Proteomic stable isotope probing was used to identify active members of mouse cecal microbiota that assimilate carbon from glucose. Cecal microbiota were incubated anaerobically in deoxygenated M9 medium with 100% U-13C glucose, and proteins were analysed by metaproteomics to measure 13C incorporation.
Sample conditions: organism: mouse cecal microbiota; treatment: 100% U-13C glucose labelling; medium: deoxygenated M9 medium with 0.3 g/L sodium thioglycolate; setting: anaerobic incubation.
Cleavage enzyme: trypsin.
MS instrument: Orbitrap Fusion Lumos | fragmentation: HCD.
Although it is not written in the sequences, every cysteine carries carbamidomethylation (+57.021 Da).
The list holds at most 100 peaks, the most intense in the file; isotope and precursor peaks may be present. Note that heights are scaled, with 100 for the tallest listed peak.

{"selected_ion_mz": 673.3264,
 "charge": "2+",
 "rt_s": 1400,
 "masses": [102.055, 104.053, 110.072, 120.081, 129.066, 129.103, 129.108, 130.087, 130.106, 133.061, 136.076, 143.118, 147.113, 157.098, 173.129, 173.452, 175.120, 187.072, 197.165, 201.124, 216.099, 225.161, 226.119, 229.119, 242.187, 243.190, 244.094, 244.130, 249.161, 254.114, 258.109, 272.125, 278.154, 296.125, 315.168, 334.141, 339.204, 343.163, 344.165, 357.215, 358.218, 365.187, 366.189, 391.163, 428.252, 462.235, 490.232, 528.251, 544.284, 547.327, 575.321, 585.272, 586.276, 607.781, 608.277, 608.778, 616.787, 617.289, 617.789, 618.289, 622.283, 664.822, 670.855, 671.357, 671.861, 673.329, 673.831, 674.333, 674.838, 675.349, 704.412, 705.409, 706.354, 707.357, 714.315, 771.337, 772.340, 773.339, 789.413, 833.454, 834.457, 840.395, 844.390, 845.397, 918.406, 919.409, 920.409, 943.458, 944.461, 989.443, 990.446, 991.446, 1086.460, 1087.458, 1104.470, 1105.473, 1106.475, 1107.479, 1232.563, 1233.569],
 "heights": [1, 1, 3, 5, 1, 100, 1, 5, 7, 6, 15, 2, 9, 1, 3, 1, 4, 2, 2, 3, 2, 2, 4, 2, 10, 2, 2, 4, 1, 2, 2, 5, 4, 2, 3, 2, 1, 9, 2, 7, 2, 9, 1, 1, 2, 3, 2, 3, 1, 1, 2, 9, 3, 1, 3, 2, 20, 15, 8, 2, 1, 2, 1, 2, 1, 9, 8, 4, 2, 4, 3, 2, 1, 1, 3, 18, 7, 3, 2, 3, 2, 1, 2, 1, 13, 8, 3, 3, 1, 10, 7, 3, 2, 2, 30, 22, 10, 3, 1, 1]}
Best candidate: IKDAFGEGYSMK
ID confidence: very high
Other possibilities: nothing close
Mods: none
Molecular formula: C60H92N14O19S
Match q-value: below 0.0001
Measured neutral mass: 1344.638 Da
Interpreted peaks: 129.103 = y1-18, 1104.470 = y10, 1105.473 = y10 isotope, 616.787 = y11(2+), 771.337 = y7, 136.076 = immonium Y, 617.289 = y11(2+) isotope, 918.406 = y8, 989.443 = y9, 242.187 = b2, 1106.475 = y10 2nd isotope, 673.329 = prec(2+), 585.272 = y5, 147.113 = y1, 365.187 = y3, 673.831 = prec(2+) isotope, 617.789 = y11(2+) 2nd isotope, 919.409 = y8 isotope, 772.340 = y7 isotope, 357.215 = b3, 130.106 = y1-18 isotope, 990.446 = y9 isotope, 120.081 = immonium F, 130.087 = y1-17, 278.154 = y2, 674.333 = prec(2+) 2nd isotope, 244.130 = int(KD), 528.251 = y4, 920.409 = y8 2nd isotope, 462.235 = int(KDAF), 586.276 = y5 isotope, 991.446 = y9 2nd isotope, 315.168 = int(KDA), 608.277 = y11-17(2+), 773.339 = y7 2nd isotope, 714.315 = y6, 1107.479 = y10 3rd isotope, 618.289 = y11(2+) 3rd isotope, 428.252 = b4, 1086.460 = y10-18, 334.141 = int(DAF), 225.161 = b2-17, 1087.458 = y10-18 isotope, 608.778 = y11-17(2+) isotope, 358.218 = b3 isotope, 243.190 = b2 isotope, 664.822 = prec-17(2+), 674.838 = prec(2+) 3rd isotope, 575.321 = b5, 187.072 = int(DA), 244.094 = int(GEG), 102.055 = immonium E, 391.163 = int(DAFG), 366.189 = y3 isotope, 104.053 = immonium M, 547.327 = a5, 339.204 = b3-18, 1232.563 = y11, 607.781 = y11-18(2+), 1233.569 = y11 isotope